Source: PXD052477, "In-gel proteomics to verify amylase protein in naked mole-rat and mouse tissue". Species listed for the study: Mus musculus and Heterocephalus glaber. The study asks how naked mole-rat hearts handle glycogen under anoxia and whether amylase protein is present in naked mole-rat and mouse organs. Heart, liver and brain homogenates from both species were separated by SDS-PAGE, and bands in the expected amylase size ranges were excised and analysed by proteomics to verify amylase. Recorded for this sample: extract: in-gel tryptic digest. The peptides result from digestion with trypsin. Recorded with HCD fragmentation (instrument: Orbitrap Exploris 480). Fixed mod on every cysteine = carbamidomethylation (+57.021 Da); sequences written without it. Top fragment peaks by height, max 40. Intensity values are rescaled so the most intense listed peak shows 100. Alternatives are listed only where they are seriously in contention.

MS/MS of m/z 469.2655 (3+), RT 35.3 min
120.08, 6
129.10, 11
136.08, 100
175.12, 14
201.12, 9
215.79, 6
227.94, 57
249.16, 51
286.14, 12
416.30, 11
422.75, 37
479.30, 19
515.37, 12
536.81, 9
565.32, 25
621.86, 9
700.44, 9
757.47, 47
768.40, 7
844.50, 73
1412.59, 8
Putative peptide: YLGDLSGGQVLKR (confidence 0.99)
PTMs: none
Elemental formula: C62H104N18O19
Share of listed intensity explained: 82%
Backbone bonds with an ion: 10 of 12
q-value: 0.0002
Stretches of unproven order: G8-Q9, L11-K12
Matched peaks: 136.08 (Y immonium); 175.12 (y1); 201.12 (int(LS)); 249.16 (a2); 286.14 (int(LGD)); 416.30 (y3); 422.75 (y8 2+); 479.30 (y9 2+); 515.37 (y4); 536.81 (y10 2+); 565.32 (y11 2+); 621.86 (y12 2+); 700.44 (y6); 757.47 (y7); 844.50 (y8)